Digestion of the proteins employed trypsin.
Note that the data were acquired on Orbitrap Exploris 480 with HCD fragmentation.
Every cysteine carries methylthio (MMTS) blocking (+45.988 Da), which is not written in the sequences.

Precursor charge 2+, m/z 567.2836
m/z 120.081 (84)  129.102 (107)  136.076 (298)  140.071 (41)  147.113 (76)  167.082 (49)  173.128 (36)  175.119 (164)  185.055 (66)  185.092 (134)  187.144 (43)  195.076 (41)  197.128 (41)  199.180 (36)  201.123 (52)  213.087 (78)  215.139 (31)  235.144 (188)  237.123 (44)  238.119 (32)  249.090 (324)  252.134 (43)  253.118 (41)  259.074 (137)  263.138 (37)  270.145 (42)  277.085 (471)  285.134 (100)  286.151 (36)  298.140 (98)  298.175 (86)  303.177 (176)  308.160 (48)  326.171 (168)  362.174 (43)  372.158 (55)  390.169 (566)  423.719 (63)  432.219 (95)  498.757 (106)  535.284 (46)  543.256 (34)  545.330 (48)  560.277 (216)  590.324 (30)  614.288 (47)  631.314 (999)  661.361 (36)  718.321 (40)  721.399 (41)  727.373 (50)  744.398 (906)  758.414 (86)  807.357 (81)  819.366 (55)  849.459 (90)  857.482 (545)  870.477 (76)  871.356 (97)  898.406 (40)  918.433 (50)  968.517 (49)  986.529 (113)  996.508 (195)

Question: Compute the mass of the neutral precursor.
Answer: The value is 1132.553 Da, the product of (m/z − 1.00728) and 2.

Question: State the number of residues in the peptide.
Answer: 9 residues.

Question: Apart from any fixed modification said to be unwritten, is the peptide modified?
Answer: Yes, this peptide has oxidation on M1.

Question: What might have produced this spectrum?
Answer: M[Oxidation]ELIAQEQR (secure, 99%)

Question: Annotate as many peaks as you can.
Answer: y1 175.119, y2 303.177, y3 432.219, y4 560.277, y5 631.314, y6 744.398, y7 857.482, y8 986.529, b2 277.085, b3 390.169, y2-NH3 286.151, y4-NH3 543.256, y5-NH3 614.288, y6-NH3 727.373, y8-H2O 968.517, b2-CH4SO 213.087, b2-H2O 259.074, b3-CH4SO 326.171, b3-H2O 372.158, a2 249.090, a3 362.174, precursor-CH4SO++ 535.284

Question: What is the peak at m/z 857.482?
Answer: For m/z 857.482, the assignment is y7: the last 7 residues (LIAQEQR), charge 1+.

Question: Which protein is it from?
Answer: Large ribosomal subunit protein uL4 C-terminal domain-containing protein (AXG93_2779s1090, A0A176W4M1), residues 340 to 348.

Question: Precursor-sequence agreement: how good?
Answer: The theoretical m/z is 567.2846, which gives an error of -1.8 ppm.